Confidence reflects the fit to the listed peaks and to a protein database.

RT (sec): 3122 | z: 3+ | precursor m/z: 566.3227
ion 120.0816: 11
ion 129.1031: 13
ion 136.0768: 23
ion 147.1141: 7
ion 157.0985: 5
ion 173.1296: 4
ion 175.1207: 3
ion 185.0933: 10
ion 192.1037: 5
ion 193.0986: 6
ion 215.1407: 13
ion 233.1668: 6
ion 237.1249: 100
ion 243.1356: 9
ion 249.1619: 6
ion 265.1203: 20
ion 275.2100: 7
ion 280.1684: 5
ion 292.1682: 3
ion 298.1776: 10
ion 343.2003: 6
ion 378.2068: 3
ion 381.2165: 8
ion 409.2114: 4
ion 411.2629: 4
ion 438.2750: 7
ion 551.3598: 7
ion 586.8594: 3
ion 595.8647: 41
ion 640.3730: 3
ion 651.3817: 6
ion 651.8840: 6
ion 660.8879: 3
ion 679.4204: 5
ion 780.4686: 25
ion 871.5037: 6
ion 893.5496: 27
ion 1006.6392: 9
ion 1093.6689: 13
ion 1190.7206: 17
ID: TYLEPSIITQLYKK
Confidence: 99%
Alternative assignments: none
Modifications: none
Calculated monoisotopic mass: 1695.9447 Da
Precursor mass error: +0.9 ppm
Source protein: CTP synthase (LOC113507725, A0A7E5X1B5)
Measured neutral mass: 1695.946 Da
Residues the ladder does not order: T1-Y2
What each peak is: 147.1141 is y1, 275.2100 is y2, 438.2750 is y3, 551.3598 is y4, 679.4204 is y5, 780.4686 is y6, 893.5496 is y7, 1006.6392 is y8, 1093.6689 is y9, 1190.7206 is y10, 595.8647 is y10++, 265.1203 is b2, 378.2068 is b3, 129.1031 is y1-H2O, 586.8594 is y10-H2O++, 651.3817 is y11-H2O++, 237.1249 is a2, 157.0985 is int. PS-CO, 185.0933 is int. PS, 215.1407 is int. IT, 243.1356 is int. LE, 280.1684 is int. PSI-H2O, 292.1682 is int. YK, 298.1776 is int. PSI, 343.2003 is int. ITQ, 411.2629 is int. PSII, 640.3730 is int. PSIITQ, 136.0768 is immonium Y, 651.8840 is y11-H2O++ 13C

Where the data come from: The sample comes from Trichoplusia ni. The sample: strain: High Five cells; material: purified recombinant human UBR4/KCMF1/CALM1 complex with copurified insect proteins; extract: HisTrap affinity and size-exclusion purification. Proteins were cut into peptides with trypsin. Mass spectrometer: Orbitrap Exploris 480. Fragmentation method: HCD.